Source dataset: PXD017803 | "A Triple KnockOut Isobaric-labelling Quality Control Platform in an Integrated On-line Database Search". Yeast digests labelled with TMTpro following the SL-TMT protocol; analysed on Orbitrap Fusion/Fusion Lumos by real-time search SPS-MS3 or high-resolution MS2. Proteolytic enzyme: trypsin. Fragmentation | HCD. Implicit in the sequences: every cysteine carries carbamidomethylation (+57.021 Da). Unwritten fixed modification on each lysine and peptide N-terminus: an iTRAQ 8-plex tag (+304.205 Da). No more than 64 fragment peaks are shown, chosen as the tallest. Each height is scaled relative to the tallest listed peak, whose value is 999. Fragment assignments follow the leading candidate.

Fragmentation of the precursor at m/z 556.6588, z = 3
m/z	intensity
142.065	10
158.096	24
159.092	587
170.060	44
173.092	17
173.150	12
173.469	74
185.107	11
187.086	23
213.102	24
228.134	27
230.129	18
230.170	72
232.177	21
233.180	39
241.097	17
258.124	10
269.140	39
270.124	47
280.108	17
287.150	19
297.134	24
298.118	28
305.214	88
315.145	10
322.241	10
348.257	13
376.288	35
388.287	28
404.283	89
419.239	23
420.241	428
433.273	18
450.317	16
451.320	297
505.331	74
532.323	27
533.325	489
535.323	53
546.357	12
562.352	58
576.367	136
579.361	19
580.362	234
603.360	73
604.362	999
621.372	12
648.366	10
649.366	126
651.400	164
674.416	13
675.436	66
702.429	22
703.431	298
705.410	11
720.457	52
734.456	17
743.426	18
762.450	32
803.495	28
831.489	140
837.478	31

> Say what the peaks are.
451.320 y1
580.362 y2
651.400 y3
837.478 y4
420.241 b1
533.325 b2
604.362 b3
703.431 b4
831.489 b5
562.352 y2-18
505.331 a2
576.367 a3
675.436 a4
803.495 a5
228.134 int(VQ)
230.129 int(WA-28)
258.124 int(WA)
287.150 int(QW-28)
315.145 int(QW)
159.092 imm. W
305.214 cleaved tag

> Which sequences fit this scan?
DLAVQWAEK
P(correct): 99%
Lower-ranked matches: none in contention

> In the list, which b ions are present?
b1, b2, b3, b4 and b5.

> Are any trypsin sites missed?
There are none.